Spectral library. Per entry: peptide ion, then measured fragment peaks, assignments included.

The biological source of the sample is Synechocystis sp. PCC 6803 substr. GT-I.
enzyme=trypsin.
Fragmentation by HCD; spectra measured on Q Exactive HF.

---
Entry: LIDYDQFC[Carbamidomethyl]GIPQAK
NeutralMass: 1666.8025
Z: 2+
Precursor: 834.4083
mz_values: [120.08, 129.10, 130.09, 136.08, 147.11, 173.13, 199.18, 218.15, 226.12, 227.18, 229.12, 244.09, 251.10, 262.12, 279.10, 297.16, 315.17, 328.20, 329.18, 331.14, 342.20, 346.21, 392.18, 394.12, 407.16, 408.22, 411.15, 425.25, 426.23, 443.26, 477.27, 507.21, 522.18, 531.28, 556.35, 589.24, 613.37, 620.29, 635.27, 669.25, 693.30, 710.39, 721.30, 748.35, 773.40, 782.34, 818.44, 829.28, 886.30, 895.42, 920.47, 981.38, 982.37, 999.39, 1031.50, 1048.52, 1065.08, 1095.46, 1112.47, 1163.55, 1305.60, 1326.62, 1424.62, 1441.64]
intensity_values: [1, 2, 1, 3, 3, 1, 40, 8, 10, 12, 2, 2, 5, 1, 5, 7, 1, 1, 2, 2, 17, 2, 1, 4, 2, 2, 1, 3, 1, 100, 2, 2, 3, 2, 3, 1, 9, 2, 2, 2, 1, 2, 1, 2, 13, 2, 1, 1, 3, 1, 13, 1, 1, 4, 5, 7, 1, 2, 3, 11, 2, 6, 1, 18]
label: ["imm(F)", "y1-H2O", "y1-NH3", "imm(Y)", "y1", null, "a2", "y2", "internal-PQ", "b2", "internal-ID", "internal-DQ", "internal-DY-CO", null, "internal-DY", "internal-PQA", null, "y3-H2O", "y3-NH3", "internal-C[Carbamidomethyl]GI", "b3", "y3", "internal-IDY", "internal-DYD", "internal-YDQ", null, null, "y4-H2O", "y4-NH3", "y4", null, "internal-IDYD", "internal-DYDQ", null, "y5", null, "y6", "b5", null, null, null, null, null, "b6", "y7", null, null, null, null, "b7", "y8", null, null, null, "y9-NH3", "y9", null, null, "b9", "y10", null, "y11", "y12-NH3", "y12"]
Confidence: near certain, 99%

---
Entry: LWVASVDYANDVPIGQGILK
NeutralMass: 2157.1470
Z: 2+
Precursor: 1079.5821
mz_values: [159.09, 214.12, 216.10, 218.15, 244.09, 260.20, 272.18, 282.18, 289.19, 300.17, 322.14, 357.20, 360.22, 377.18, 399.24, 421.21, 430.30, 468.26, 470.27, 488.28, 502.30, 539.30, 557.31, 566.33, 587.35, 601.37, 615.38, 638.36, 679.41, 700.43, 714.45, 825.52, 829.48, 843.49, 924.59, 942.56, 956.58, 1039.62, 1071.60, 1153.66, 1154.65, 1181.69, 1185.65, 1200.67, 1224.70, 1241.54, 1282.74, 1314.69, 1329.71, 1381.81, 1385.73, 1387.75, 1400.75, 1502.79, 1503.78, 1532.80, 1553.85, 1601.85, 1602.85, 1640.89, 1688.89, 1739.96, 1759.93, 1859.99]
intensity_values: [9, 22, 6, 9, 7, 6, 15, 5, 10, 60, 8, 5, 15, 6, 25, 6, 11, 9, 11, 21, 8, 8, 6, 8, 17, 8, 25, 6, 6, 18, 8, 100, 22, 9, 24, 19, 8, 12, 10, 18, 20, 26, 16, 7, 20, 6, 13, 16, 6, 6, 16, 18, 6, 26, 31, 9, 9, 7, 10, 23, 13, 11, 11, 6]
label: ["imm(W)", null, null, null, null, "y2", "a2", null, null, "b2", null, null, null, null, "b3", null, "y4", null, "b4", null, null, "b5-H2O", "b5", "internal-PIGQGI", null, null, "y6", "b6-H2O", null, null, null, "y8", null, null, "y9", null, null, "y10", null, "y11", null, null, null, null, "y12", null, null, null, null, null, null, "y13", null, "y14", "y14 isotope", null, null, "y15", "y15 isotope", null, "y16", null, "y17", null]
Confidence: near certain, 99%

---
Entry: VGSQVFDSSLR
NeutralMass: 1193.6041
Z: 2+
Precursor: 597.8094
mz_values: [84.05, 86.10, 101.07, 105.07, 120.08, 129.07, 129.10, 145.06, 157.10, 175.12, 181.06, 198.09, 200.14, 209.93, 214.12, 216.10, 226.12, 228.13, 243.15, 244.13, 244.17, 254.15, 255.11, 261.16, 273.12, 280.13, 288.20, 297.16, 315.17, 326.18, 327.17, 337.15, 344.19, 354.18, 355.16, 372.19, 375.24, 408.22, 426.23, 436.22, 443.26, 453.25, 454.23, 462.27, 467.19, 467.24, 471.26, 510.76, 511.26, 530.76, 539.27, 577.29, 580.28, 588.81, 707.34, 724.36, 770.38, 791.38, 823.43, 934.46, 951.49, 1038.52, 1078.53, 1095.54]
intensity_values: [3, 5, 14, 7, 5, 1, 4, 3, 23, 8, 3, 8, 3, 9, 2, 28, 3, 3, 8, 7, 2, 2, 6, 7, 11, 2, 2, 4, 5, 2, 3, 4, 5, 13, 3, 22, 3, 2, 4, 2, 5, 3, 2, 36, 3, 8, 6, 3, 3, 4, 4, 31, 3, 2, 2, 100, 2, 2, 61, 8, 10, 8, 4, 21]
label: ["imm(Q-NH3)", "imm(L/I)", "imm(Q)", null, "imm(F)", null, "a2", "internal-GS", "b2", "y1", null, "internal-SQ-H2O", "internal-QV-CO", null, null, "internal-SQ", "b3-H2O", "internal-QV", null, "b3", null, null, "internal-GSQ-H2O", null, "internal-GSQ", null, "y2", "internal-SQV-H2O", "internal-SQV", null, null, null, "a4", "b4-H2O", "b4-NH3", "b4", "y3", null, null, null, "a5", "b5-H2O", "b5-NH3", "y4", null, "y8-H2O^2", "b5", "y9-H2O^2", "y9-H2O^2 isotope", null, "y10-H2O^2", "y5", null, "parent-H2O^2", "y6-NH3", "y6", null, null, "y7", "y8-NH3", "y8", "y9", "y10-NH3", "y10"]
Confidence: near certain, 99%